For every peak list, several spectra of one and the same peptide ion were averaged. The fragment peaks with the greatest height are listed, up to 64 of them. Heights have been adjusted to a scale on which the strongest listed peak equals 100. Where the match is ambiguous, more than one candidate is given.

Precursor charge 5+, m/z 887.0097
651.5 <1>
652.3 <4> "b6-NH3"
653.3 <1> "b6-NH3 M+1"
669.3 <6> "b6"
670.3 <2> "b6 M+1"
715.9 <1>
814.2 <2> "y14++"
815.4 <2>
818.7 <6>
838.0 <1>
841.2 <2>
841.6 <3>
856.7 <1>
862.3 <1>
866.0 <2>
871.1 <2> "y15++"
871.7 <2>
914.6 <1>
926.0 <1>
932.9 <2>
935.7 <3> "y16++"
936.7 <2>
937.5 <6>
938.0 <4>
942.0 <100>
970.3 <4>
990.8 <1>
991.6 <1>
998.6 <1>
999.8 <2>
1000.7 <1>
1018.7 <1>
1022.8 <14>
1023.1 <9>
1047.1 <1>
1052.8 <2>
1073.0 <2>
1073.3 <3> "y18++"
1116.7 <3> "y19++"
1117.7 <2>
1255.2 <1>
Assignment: DDNPNLPPFQRPEAEAM(ox)C(cam)TSFQENPTSFLGHYLHEVAR
Assignment confidence: toss-up, 60%

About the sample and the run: This sample is of Rattus norvegicus origin. Spectra were acquired by CID fragmentation. Fragment masses are of low resolution, good to about 0.5 m/z.